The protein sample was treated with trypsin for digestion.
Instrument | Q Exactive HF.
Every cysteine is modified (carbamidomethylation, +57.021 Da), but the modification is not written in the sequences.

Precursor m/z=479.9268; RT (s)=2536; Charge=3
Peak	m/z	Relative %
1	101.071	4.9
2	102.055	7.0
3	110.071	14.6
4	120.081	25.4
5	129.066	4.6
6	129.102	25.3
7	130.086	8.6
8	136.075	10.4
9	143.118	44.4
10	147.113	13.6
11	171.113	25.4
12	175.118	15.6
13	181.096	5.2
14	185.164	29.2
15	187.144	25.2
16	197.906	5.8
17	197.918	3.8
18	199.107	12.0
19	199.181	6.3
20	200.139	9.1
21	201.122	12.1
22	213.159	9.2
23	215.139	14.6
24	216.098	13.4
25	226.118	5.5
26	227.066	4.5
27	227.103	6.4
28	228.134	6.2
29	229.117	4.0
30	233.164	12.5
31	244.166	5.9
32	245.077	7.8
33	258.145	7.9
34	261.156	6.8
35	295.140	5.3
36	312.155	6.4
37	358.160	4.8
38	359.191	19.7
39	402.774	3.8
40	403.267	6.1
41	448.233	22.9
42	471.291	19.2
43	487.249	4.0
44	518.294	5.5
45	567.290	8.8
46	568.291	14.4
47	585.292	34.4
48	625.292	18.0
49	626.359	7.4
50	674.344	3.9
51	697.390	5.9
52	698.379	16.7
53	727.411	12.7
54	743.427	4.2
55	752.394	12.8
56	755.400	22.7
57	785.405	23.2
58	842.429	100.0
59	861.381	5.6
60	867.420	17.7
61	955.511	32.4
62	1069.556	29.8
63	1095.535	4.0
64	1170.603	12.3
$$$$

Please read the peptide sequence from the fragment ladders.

With m/z 479.9268 and charge 3+, the precursor has a neutral mass of 1436.759 Da.

y series, read from the C-terminus, starting from water plus a proton (19.018):
y1 175.118: +156.100 = R
y3 448.233: +273.115 = possibly C(+57.02) + L/I, or S + W
y4 585.292: +137.059 = H
y5 698.379: +113.087 = L/I
y6 785.405: +87.026 = S
y7 842.429: +57.024 = G
y8 955.511: +113.082 = L/I
y9 1069.556: +114.045 = N
y10 1170.603: +101.047 = T
How far from the last y ion to MH+? 267.16 = an unread stretch

Result: (267.16 Da)TNLGSLH(273.115 Da)R, incomplete where a mass is shown. Mass does not tell L from I, so L stands for either.

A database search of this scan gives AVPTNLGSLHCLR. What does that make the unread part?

Gap 267.16 -> AVP (267.158)
Gap 273.115 -> C(+57.02)L (273.115)
Peptide mass: 1436.756 Da (calculated).

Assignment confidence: 99%
Peak annotations:
110.071,H immonium
143.118,a2
171.113,b2
175.118,y1
181.096,int(PT-H2O)
199.107,int(PT)
200.139,int(NL-CO)
201.122,int(SL)
216.098,int(TN)
228.134,int(NL)
258.145,int(LGS)
448.233,y3
585.292,y4
698.379,y5
785.405,y6
842.429,y7
955.511,y8
1069.556,y9
1170.603,y10
Looks chimeric with: VLEDIDSFDKQK [z=3] - y1 147.113, b2 213.159, y3 403.267, y4 518.294, y6 752.394, y7 867.420, y9 1095.535